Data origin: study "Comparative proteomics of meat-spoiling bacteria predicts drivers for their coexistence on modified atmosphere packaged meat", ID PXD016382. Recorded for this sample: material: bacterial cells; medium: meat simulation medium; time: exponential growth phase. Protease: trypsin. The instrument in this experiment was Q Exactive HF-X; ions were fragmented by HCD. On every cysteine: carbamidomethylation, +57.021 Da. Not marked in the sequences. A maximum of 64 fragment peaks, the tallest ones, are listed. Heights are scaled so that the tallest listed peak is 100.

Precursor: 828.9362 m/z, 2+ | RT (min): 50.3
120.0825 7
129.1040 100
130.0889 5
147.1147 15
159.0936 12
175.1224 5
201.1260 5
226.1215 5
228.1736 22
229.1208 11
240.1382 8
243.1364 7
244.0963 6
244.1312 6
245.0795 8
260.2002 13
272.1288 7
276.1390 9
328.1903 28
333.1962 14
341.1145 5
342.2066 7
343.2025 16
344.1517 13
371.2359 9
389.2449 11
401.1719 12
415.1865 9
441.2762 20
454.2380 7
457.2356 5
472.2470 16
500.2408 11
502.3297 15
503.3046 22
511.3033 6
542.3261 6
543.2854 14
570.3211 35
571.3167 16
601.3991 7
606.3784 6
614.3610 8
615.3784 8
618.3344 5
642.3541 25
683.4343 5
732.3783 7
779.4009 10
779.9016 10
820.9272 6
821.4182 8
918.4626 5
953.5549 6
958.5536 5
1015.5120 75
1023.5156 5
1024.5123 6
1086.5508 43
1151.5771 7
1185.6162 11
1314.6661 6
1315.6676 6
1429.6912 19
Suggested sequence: VKDEVAPWNDGLWK
Assignment confidence: very strong
Modifications: none | Matched intensity: 62% | Backbone bonds with an ion: 12 of 13 | Organism: Carnobacterium maltaromaticum | Observed mass: 1655.858 Da
What each peak is:
120.0825 7 ?
129.1040 100 y1-H2O
130.0889 5 y1-NH3
147.1147 15 y1
159.0936 12 immonium W
175.1224 5 ?
201.1260 5 int(EV-CO)
226.1215 5 ?
228.1736 22 b2
229.1208 11 int(EV)
240.1382 8 ?
243.1364 7 ?
244.0963 6 ?
244.1312 6 int(KD)
245.0795 8 int(DE)
260.2002 13 ?
272.1288 7 ?
276.1390 9 ?
328.1903 28 ?
333.1962 14 y2
341.1145 5 ?
342.2066 7 ?
343.2025 16 b3
344.1517 13 int(DEV)
371.2359 9 ?
389.2449 11 ?
401.1719 12 ?
415.1865 9 int(DEVA)
441.2762 20 ?
454.2380 7 b4-H2O
457.2356 5 ?
472.2470 16 b4
500.2408 11 ?
502.3297 15 ?
503.3046 22 y4
511.3033 6 ?
542.3261 6 ?
543.2854 14 ?
570.3211 35 ?
571.3167 16 b5
601.3991 7 ?
606.3784 6 ?
614.3610 8 a6
615.3784 8 ?
618.3344 5 y5
642.3541 25 b6
683.4343 5 ?
732.3783 7 y6
779.4009 10 y13(2+)
779.9016 10 y13(2+) 13C
820.9272 6 ?
821.4182 8 ?
918.4626 5 y7
953.5549 6 ?
958.5536 5 ?
1015.5120 75 y8
1023.5156 5 ?
1024.5123 6 ?
1086.5508 43 y9
1151.5771 7 ?
1185.6162 11 y10
1314.6661 6 y11
1315.6676 6 y11 13C
1429.6912 19 y12